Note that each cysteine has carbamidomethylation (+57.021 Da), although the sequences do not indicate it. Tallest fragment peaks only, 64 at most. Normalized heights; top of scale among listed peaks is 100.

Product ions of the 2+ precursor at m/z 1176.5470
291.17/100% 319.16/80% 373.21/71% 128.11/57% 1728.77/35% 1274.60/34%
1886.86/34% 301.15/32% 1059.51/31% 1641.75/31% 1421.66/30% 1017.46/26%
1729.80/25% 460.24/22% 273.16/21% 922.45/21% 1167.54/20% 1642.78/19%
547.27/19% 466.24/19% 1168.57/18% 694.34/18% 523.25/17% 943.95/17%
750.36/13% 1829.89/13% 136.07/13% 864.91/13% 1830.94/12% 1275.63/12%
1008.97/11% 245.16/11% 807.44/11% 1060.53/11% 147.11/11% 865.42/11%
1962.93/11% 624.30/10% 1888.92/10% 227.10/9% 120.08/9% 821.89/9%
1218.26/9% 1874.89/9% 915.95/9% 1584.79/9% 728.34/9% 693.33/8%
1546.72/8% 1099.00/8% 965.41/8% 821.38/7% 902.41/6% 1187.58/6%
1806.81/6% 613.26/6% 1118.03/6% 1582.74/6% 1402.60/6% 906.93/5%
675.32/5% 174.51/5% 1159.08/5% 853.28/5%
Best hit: (+42.01)-LYFGTSGYFSQHDLFSSPEK - 0.99
PTMs: acetylation on the N-terminus
Formula: C110H150N24O34
Monoisotopic mass: 2351.0746 Da
Precursor error: +2.0 ppm
Intensity explained: 74%
Backbone bonds with an ion: 17 of 19
Source protein: Thyroglobulin (TG, P01266)
Residues: 375-394
Organism: Homo sapiens
Neutral mass: 2351.079 Da
Matched peaks:
291.17/100% [a2] 319.16/80% [b2] 373.21/71% [y3] 128.11/57% [a1] 1728.77/35% [y15] 1274.60/34% [y11]
1886.86/34% [y17] 301.15/32% [b2-H2O] 1059.51/31% [y9] 1641.75/31% [y14] 1421.66/30% [y12] 1017.46/26% [y18++]
1729.80/25% [n/a] 460.24/22% [y4] 273.16/21% [n/a] 922.45/21% [y8] 1167.54/20% [prec-H2O++] 1642.78/19% [n/a]
547.27/19% [y5] 466.24/19% [b3] 1168.57/18% [n/a] 694.34/18% [y6] 523.25/17% [b4] 943.95/17% [y17++]
750.36/13% [b7-H2O] 1829.89/13% [n/a] 136.07/13% [imm. Y] 864.91/13% [y15++] 1830.94/12% [n/a] 1275.63/12% [n/a]
1008.97/11% [y18-NH3++] 245.16/11% [n/a] 807.44/11% [y7] 1060.53/11% [n/a] 147.11/11% [y1] 865.42/11% [n/a]
1962.93/11% [n/a] 624.30/10% [b5] 1888.92/10% [n/a] 227.10/9% [int(PE)] 120.08/9% [imm. F] 821.89/9% [y14++ 13C]
1218.26/9% [n/a] 1874.89/9% [n/a] 915.95/9% [n/a] 1584.79/9% [n/a] 728.34/9% [n/a] 693.33/8% [b6-H2O]
1546.72/8% [n/a] 1099.00/8% [y19++] 965.41/8% [n/a] 821.38/7% [y14++] 902.41/6% [n/a] 1187.58/6% [y10]
1806.81/6% [n/a] 613.26/6% [n/a] 1118.03/6% [n/a] 1582.74/6% [n/a] 1402.60/6% [n/a] 906.93/5% [n/a]
675.32/5% [n/a] 174.51/5% [n/a] 1159.08/5% [n/a] 853.28/5% [n/a]

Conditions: In terms of species, the sample is from Homo sapiens. Proteolytic enzyme: trypsin. Dissociation method: HCD.